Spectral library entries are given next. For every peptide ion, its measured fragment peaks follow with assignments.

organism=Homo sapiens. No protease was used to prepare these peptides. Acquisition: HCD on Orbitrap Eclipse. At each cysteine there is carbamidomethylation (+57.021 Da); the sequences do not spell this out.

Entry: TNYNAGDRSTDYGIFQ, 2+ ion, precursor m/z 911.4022
* 120.079 -> 47.2 imm F
* 129.064 -> 4.2 y1-H2O
* 130.048 -> 32.9 y1-NH3
* 131.049 -> 2.6 y1-NH3 iso1
* 136.074 -> 16.1 imm Y
* 147.075 -> 73.4 y1
* 147.100 -> 2.7
* 181.552 -> 6.9
* 199.070 -> 3.0 b2-NH3
* 214.115 -> 2.8
* 216.096 -> 26.7 b2
* 218.112 -> 6.3
* 233.165 -> 3.0
* 276.135 -> 3.5 y2-H2O
* 277.118 -> 18.2 y2-NH3
* 278.116 -> 8.8
* 294.144 -> 100.0 y2
* 318.183 -> 2.9 internal GIF
* 340.199 -> 4.6
* 365.182 -> 3.0
* 379.160 -> 6.4 b3
* 443.182 -> 2.8
* 450.237 -> 3.1
* 460.213 -> 4.3 internal DRST
* 493.203 -> 3.7 b4
* 564.238 -> 5.6 b5
* 615.322 -> 6.1
* 632.270 -> 3.7
* 691.283 -> 2.8
* 699.289 -> 3.9 b13-H2O^2+
* 699.784 -> 5.5 b13-NH3^2+
* 700.300 -> 5.4
* 703.299 -> 3.3
* 708.296 -> 7.8 b13^2+
* 728.410 -> 6.7
* 750.843 -> 3.9
* 751.339 -> 4.3
* 756.341 -> 3.9
* 765.370 -> 7.6
* 804.872 -> 5.4
* 805.390 -> 5.1
* 817.340 -> 6.2
* 830.356 -> 3.2
* 838.385 -> 2.9 b15^2+
* 857.451 -> 5.0
* 892.385 -> 4.2 b8
* 893.429 -> 2.7
* 923.381 -> 4.1
* 951.415 -> 3.0
* 963.379 -> 2.7
* 980.427 -> 3.5
* 1036.439 -> 3.3
* 1037.451 -> 4.1
* 1052.469 -> 3.4 a10
* 1070.553 -> 3.0
* 1080.483 -> 5.7 b10
* 1081.502 -> 3.8
* 1086.506 -> 3.8 y9
* 1097.487 -> 3.0
* 1123.499 -> 5.4
* 1124.480 -> 3.2
* 1150.494 -> 3.2
* 1151.514 -> 4.2
* 1177.461 -> 3.6
* 1178.457 -> 6.9 b11-NH3
* 1179.497 -> 2.8
* 1184.541 -> 2.7 y10-NH3
* 1195.495 -> 53.4 b11
* 1197.486 -> 4.1
* 1200.482 -> 5.9
* 1201.493 -> 6.9
* 1258.575 -> 12.2 y11
* 1286.549 -> 2.9
* 1313.593 -> 3.4
* 1314.577 -> 5.0
* 1315.562 -> 3.4
* 1329.615 -> 8.6 y12
* 1330.596 -> 6.2
* 1358.555 -> 14.7 b12
* 1387.574 -> 6.6
* 1398.559 -> 7.6 b13-NH3
* 1415.584 -> 45.7 b13
* 1443.650 -> 7.4 y13
* 1456.624 -> 3.8
* 1457.673 -> 5.1
* 1482.669 -> 4.1
* 1483.533 -> 4.2
* 1484.638 -> 5.2
* 1500.667 -> 64.3 a14
* 1511.661 -> 6.8 b14-NH3
* 1512.629 -> 6.1
* 1528.665 -> 66.3 b14
* 1530.645 -> 12.4
* 1606.689 -> 5.5 y14
* 1607.672 -> 3.8
* 1608.742 -> 3.6
* 1647.719 -> 11.0
* 1648.743 -> 8.9
* 1649.668 -> 3.8
* 1675.738 -> 15.1 b15
Match probability: 99%

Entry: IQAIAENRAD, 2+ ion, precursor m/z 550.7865
* 120.080 -> 5.3
* 129.101 -> 10.8
* 131.117 -> 15.5
* 155.080 -> 2.5
* 157.132 -> 2.6 internal AI-CO
* 159.089 -> 1.5
* 172.106 -> 2.7 internal QA-CO
* 181.534 -> 1.9
* 181.569 -> 2.7
* 182.091 -> 1.6
* 185.127 -> 1.8 internal AI
* 186.124 -> 2.6
* 188.069 -> 1.8
* 195.114 -> 1.7
* 200.101 -> 2.2 internal QA
* 201.086 -> 1.9 internal AE
* 208.096 -> 3.6
* 212.101 -> 1.7
* 214.154 -> 2.9 a2
* 225.123 -> 10.2 b2-NH3
* 226.119 -> 2.4
* 229.129 -> 3.7
* 231.112 -> 1.7
* 233.165 -> 1.8
* 242.149 -> 39.2 b2
* 244.132 -> 1.9
* 254.125 -> 2.4
* 268.164 -> 1.4
* 296.162 -> 3.6 b3-NH3
* 313.187 -> 25.8 b3
* 314.185 -> 3.8
* 325.160 -> 1.5
* 340.193 -> 2.9
* 341.183 -> 3.6
* 342.191 -> 1.7
* 350.710 -> 2.7
* 361.186 -> 2.0 y3
* 365.155 -> 1.5
* 367.197 -> 1.5
* 412.716 -> 3.1
* 426.263 -> 1.4 b4
* 438.237 -> 2.2
* 441.178 -> 1.6
* 448.252 -> 3.9
* 450.244 -> 1.9
* 453.246 -> 1.5
* 453.738 -> 1.8
* 454.216 -> 3.0
* 458.212 -> 3.1
* 461.572 -> 1.6
* 462.246 -> 5.2
* 468.252 -> 1.7
* 471.232 -> 1.5 internal AENR
* 475.228 -> 15.1 y4
* 485.246 -> 12.5 y9-H2O^2+
* 494.244 -> 1.8 y9^2+
* 509.936 -> 4.1
* 510.265 -> 2.2
* 517.610 -> 3.3
* 522.288 -> 1.5
* 533.259 -> 2.8
* 537.282 -> 2.0
* 541.973 -> 1.6
* 542.288 -> 5.9
* 554.304 -> 2.1
* 567.795 -> 2.4
* 568.287 -> 1.8
* 576.315 -> 1.6
* 576.807 -> 2.0
* 579.989 -> 2.3
* 580.313 -> 1.6
* 604.271 -> 11.5 y5
* 605.286 -> 2.9
* 623.335 -> 1.6
* 627.368 -> 1.6
* 640.332 -> 1.9
* 655.349 -> 3.9
* 658.290 -> 1.7
* 675.305 -> 44.4 y6
* 683.376 -> 2.0
* 696.351 -> 3.0
* 698.393 -> 1.9
* 700.408 -> 3.1
* 724.348 -> 2.1
* 726.374 -> 3.3
* 727.381 -> 7.1
* 728.403 -> 4.3
* 767.387 -> 2.3
* 775.910 -> 2.7
* 776.384 -> 2.2
* 788.386 -> 29.3 y7
* 795.400 -> 3.5
* 842.401 -> 2.9 y8-NH3
* 859.423 -> 100.0 y8
* 895.504 -> 1.7
* 896.482 -> 1.7 b8
* 923.481 -> 7.4
* 924.498 -> 3.3
* 970.451 -> 10.1 y9-NH3
* 987.485 -> 6.2 y9
Match probability: 99%

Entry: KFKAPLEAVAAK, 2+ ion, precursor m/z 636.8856
* 120.079 -> 45.8 imm F
* 129.101 -> 100.0 y1-H2O
* 130.085 -> 10.9 y1-NH3
* 149.566 -> 19.2
* 151.691 -> 8.2
* 155.119 -> 14.2
* 176.069 -> 9.1
* 181.544 -> 43.5
* 181.582 -> 25.4
* 183.146 -> 15.4
* 198.125 -> 13.4
* 207.111 -> 62.9
* 218.148 -> 14.2 y2
* 223.360 -> 10.2
* 226.117 -> 29.4
* 229.151 -> 11.8
* 231.147 -> 14.2
* 235.110 -> 18.5
* 258.165 -> 13.9 b2-H2O
* 276.167 -> 21.0 b2
* 289.190 -> 11.5 y3
* 340.188 -> 21.6
* 351.137 -> 11.6
* 355.160 -> 20.7
* 399.739 -> 11.6 y8^2+
* 405.204 -> 22.6
* 411.226 -> 35.6
* 439.244 -> 14.2
* 457.293 -> 11.1 b4-H2O
* 499.296 -> 10.9
* 510.292 -> 16.1
* 536.280 -> 14.9
* 545.609 -> 15.9
* 550.783 -> 13.3
* 551.296 -> 22.7
* 579.636 -> 28.7
* 580.301 -> 20.5
* 581.324 -> 19.4
* 584.972 -> 18.9
* 585.313 -> 20.0
* 588.321 -> 13.5
* 588.629 -> 26.1
* 588.965 -> 23.9
* 594.304 -> 55.1
* 594.642 -> 45.3
* 594.982 -> 29.4
* 595.329 -> 15.0
* 607.321 -> 17.4
* 615.318 -> 21.6
* 615.832 -> 29.5
* 616.322 -> 22.7
* 622.331 -> 34.5
* 622.667 -> 30.0
* 622.989 -> 30.3
* 627.661 -> 31.6
* 628.002 -> 21.8
* 628.330 -> 30.8
* 631.315 -> 60.7
* 631.652 -> 67.3
* 631.988 -> 27.2
* 682.869 -> 16.1
* 696.864 -> 18.5
* 798.473 -> 51.1 y8
* 809.401 -> 21.2
* 869.499 -> 32.1 y9
* 997.617 -> 22.1 y10
* 1144.667 -> 15.3 y11
Match probability: 99%

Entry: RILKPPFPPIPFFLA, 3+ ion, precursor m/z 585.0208
* 120.080 -> 27.4 imm F
* 124.080 -> 2.2
* 131.070 -> 9.1
* 133.086 -> 100.0
* 137.059 -> 4.7
* 147.101 -> 4.9
* 151.097 -> 1.7
* 155.070 -> 8.0
* 155.096 -> 1.9
* 175.096 -> 5.6
* 177.112 -> 31.2
* 181.538 -> 2.2
* 181.575 -> 2.8
* 195.120 -> 3.8
* 199.094 -> 1.9
* 203.138 -> 12.0 y2
* 212.138 -> 1.8
* 217.134 -> 4.8
* 219.125 -> 2.2
* 221.138 -> 7.3
* 233.166 -> 2.5
* 239.149 -> 5.3
* 243.125 -> 2.1
* 245.129 -> 6.6
* 261.160 -> 1.9
* 262.157 -> 1.9
* 265.165 -> 1.7
* 280.201 -> 1.9
* 283.176 -> 7.4
* 287.149 -> 2.5
* 308.196 -> 8.1 internal PPI
* 309.194 -> 2.9
* 327.202 -> 6.6
* 331.175 -> 3.1
* 342.184 -> 1.9
* 351.222 -> 1.9
* 364.217 -> 2.7
* 371.226 -> 5.1
* 382.204 -> 1.6
* 383.276 -> 2.6 b3
* 392.199 -> 2.7
* 415.256 -> 4.6
* 419.230 -> 2.0
* 419.598 -> 2.3
* 426.779 -> 1.8 b7^2+
* 459.275 -> 3.3
* 461.303 -> 4.9
* 461.810 -> 2.3
* 463.257 -> 2.6
* 471.967 -> 1.7
* 475.303 -> 4.7 b8^2+
* 500.314 -> 1.7
* 503.300 -> 2.4
* 507.285 -> 1.7
* 509.830 -> 2.6
* 511.368 -> 3.2 b4
* 523.827 -> 3.0 b9^2+
* 528.321 -> 1.9
* 528.664 -> 2.3
* 531.846 -> 1.8
* 548.835 -> 2.7
* 551.323 -> 2.5
* 556.686 -> 5.2
* 557.018 -> 7.6
* 557.338 -> 5.1
* 566.370 -> 9.6
* 567.335 -> 2.9
* 568.349 -> 2.0
* 568.555 -> 1.9
* 568.757 -> 3.7
* 576.363 -> 2.0
* 580.370 -> 31.6 b10^2+
* 614.896 -> 1.7
* 615.388 -> 2.0
* 622.370 -> 1.9
* 622.869 -> 2.4
* 628.892 -> 3.2 b11^2+
* 645.888 -> 2.2
* 649.368 -> 2.6 internal PPFPPI
* 670.890 -> 2.9
* 671.395 -> 3.8
* 688.434 -> 6.8 b6-NH3
* 702.429 -> 51.0 b12^2+
* 719.413 -> 3.6
* 761.964 -> 12.4
* 762.466 -> 14.3
* 763.428 -> 1.9
* 775.959 -> 59.0 b13^2+
* 776.464 -> 69.0 b13^2+ iso1
* 824.545 -> 3.1 a7
* 832.497 -> 3.6 b14^2+
* 852.540 -> 5.5 b7
* 902.546 -> 2.5
* 920.616 -> 1.8
* 1096.630 -> 2.5
* 1131.729 -> 6.2 a10
* 1159.724 -> 5.9 b10
* 1215.718 -> 2.3
* 1243.713 -> 5.5
* 1244.731 -> 5.1
Match probability: 99%